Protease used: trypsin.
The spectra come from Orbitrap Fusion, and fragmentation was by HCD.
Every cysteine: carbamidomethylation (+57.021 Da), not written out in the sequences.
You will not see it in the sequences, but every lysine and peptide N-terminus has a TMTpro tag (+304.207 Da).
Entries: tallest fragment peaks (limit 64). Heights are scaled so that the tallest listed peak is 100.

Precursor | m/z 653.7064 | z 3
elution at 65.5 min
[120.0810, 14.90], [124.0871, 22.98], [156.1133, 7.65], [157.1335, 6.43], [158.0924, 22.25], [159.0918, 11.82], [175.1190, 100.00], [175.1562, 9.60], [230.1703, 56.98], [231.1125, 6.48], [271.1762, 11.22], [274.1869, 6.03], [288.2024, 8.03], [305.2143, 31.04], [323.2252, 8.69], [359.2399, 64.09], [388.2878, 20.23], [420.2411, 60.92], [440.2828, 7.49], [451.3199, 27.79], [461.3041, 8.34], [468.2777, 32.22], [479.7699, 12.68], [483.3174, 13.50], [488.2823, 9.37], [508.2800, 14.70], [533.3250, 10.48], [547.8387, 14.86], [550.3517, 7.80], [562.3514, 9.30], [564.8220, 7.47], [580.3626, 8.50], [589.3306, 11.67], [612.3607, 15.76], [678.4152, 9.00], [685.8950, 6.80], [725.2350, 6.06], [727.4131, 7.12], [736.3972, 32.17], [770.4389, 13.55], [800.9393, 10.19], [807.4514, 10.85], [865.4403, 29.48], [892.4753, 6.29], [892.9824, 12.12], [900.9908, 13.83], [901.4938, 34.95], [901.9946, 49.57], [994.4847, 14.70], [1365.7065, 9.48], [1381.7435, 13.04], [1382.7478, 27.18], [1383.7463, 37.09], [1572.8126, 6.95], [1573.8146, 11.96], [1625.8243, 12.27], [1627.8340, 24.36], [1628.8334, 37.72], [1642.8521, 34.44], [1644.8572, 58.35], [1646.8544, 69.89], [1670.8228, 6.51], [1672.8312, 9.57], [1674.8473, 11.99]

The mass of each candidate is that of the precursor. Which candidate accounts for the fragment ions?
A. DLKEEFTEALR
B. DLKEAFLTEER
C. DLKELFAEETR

(A)
b and y ions matched: 16 for A, 9 for B and 9 for C.

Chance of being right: 0.99
Annotation:
F immonium 120.08
y1-NH3 158.09
y1 175.12
y2-NH3 271.18
y2 288.20
cleaved tag 305.21
y3 359.24
b1 420.24
b3++ 483.32
y4 488.28
b2 533.33
b4++ 547.84
y5 589.33
b5++ 612.36
b6++ 685.90
b7-H2O++ 727.41
y6 736.40
y10++ 770.44
b8++ 800.94
y7 865.44
y8 994.48